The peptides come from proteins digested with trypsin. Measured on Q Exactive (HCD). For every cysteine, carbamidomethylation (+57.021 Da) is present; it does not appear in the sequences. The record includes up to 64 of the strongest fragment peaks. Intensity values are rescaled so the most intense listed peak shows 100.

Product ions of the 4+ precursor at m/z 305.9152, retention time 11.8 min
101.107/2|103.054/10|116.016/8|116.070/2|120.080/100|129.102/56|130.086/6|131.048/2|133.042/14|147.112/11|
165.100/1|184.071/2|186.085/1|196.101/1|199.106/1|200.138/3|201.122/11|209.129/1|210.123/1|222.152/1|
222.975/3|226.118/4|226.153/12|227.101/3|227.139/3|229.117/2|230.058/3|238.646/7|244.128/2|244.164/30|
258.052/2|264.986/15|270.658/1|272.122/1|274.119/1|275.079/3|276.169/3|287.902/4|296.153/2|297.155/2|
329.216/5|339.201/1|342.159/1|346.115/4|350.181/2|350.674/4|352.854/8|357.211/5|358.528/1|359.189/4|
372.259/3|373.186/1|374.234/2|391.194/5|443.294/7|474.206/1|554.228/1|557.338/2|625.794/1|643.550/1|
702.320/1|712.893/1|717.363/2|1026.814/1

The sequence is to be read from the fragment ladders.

Neutral mass 1219.632 Da (precursor m/z 305.9152, 4+).

y ions: C-terminus first, starting mass water plus a proton (19.018):
y1 147.112: +128.094 = K
y2 244.164: +97.052 = P
y3 372.259: +128.095 = K
y4 443.294: +71.035 = A
y5 557.338: +114.044 = N
y6 717.363: +160.025 = C(+57.02)
What is left from the last y ion to MH+: 503.28 = residues not identified by this step

In the b series, reading runs from the N-terminus and begins at a proton (1.007):
b2 276.169: +275.162 = tentatively F + K, order unknown
b3 391.194: +115.025 = D

b 391.194 plus y 717.363 differs from the neutral mass plus two protons by 113.09 = L/I

From these steps alone: [275.162 Da]DLCNAKPK. L is written for L/I.

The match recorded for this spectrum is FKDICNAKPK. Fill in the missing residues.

FK weighs 275.163, for the gap of 275.162.
Whole peptide: calculated 1219.638 Da, measured 1219.632.

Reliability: confident, 99%
Peak labels:
ion	m/z
immonium F	120.080
y1-H2O	129.102
y2	244.164
immonium C(cam)	133.042
y2-H2O	226.153
int(DI-CO)	201.122
y1	147.112
y4	443.294
y1-NH3	130.086
int(KDI)	357.211
b3	391.194
y6-NH3++	350.674
y6++	359.189
int(CNA)	346.115
int(CN)	275.079
b2	276.169
y3	372.259
y2-NH3	227.139
int(AK)	200.138
y5	557.338
b4-NH3++	244.128
int(DI)	229.117
y6	717.363
immonium K	101.107
y9+++	358.528
y4++	222.152
y5-NH3++	270.658
int(NA)	186.085
int(IC)	274.119
b3-H2O	373.186
b3++	196.101